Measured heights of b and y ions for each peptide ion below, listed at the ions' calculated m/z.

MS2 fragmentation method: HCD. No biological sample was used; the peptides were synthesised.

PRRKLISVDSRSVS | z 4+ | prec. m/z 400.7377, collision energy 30
106.050[599] = y1
269.682[30] = b4++
326.224[30] = b5++
355.889[40] = b9+++
382.766[100] = b6++
426.282[380] = b7++
436.933[949] = b11+++
448.251[80] = y4
465.944[999] = b12+++
475.817[190] = b8++
498.967[270] = b13+++
533.330[649] = b9++
535.283[410] = y5
650.310[420] = y6

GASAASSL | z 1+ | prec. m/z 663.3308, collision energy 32
129.066[132] = b2
132.102[75] = y1
216.098[547] = b3
219.134[471] = y2
287.135[999] = b4
306.166[207] = y3
358.172[811] = b5
377.203[94] = y4
445.204[339] = b6
448.240[57] = y5
532.236[113] = b7
535.272[38] = y6

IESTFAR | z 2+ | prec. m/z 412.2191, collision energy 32
175.119[170] = y1
243.134[140] = b2
246.156[60] = y2
393.224[80] = y3
494.272[90] = y4
581.304[999] = y5
710.347[579] = y6

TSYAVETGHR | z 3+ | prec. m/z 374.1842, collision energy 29
156.593[40] = y2++
175.119[310] = y1
185.103[30] = y3++
189.087[220] = b2
235.627[60] = y4++
300.148[40] = y5++
312.178[100] = y2
349.683[110] = y6++
352.150[50] = b3
369.199[330] = y3
385.201[110] = y7++
423.187[60] = b4
470.247[759] = y4
599.290[999] = y5
698.358[639] = y6
769.395[559] = y7

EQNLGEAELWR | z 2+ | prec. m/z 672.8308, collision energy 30
175.119[110] = y1
258.108[160] = b2
361.198[110] = y2
372.151[120] = b3
474.282[120] = y3
485.235[30] = b4
603.325[110] = y4
674.362[280] = y5
803.405[160] = y6
860.426[999] = y7
973.510[170] = y8
1087.553[300] = y9

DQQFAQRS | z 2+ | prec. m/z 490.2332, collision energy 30
106.050[20] = y1
244.093[619] = b2
262.151[180] = y2
304.661[10] = y5++
368.690[30] = y6++
372.151[230] = b3
390.210[250] = y3
432.720[10] = y7++
461.247[739] = y4
519.220[30] = b4
608.315[979] = y5
736.374[999] = y6
874.417[60] = b7

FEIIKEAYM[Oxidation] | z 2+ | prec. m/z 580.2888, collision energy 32
166.053[639] = y1
277.118[999] = b2
329.117[230] = y2
390.202[190] = b3
400.154[60] = y3
529.196[60] = y4
657.291[460] = y5
760.424[20] = b6
770.375[490] = y6
831.461[70] = b7
883.459[480] = y7
1012.502[80] = y8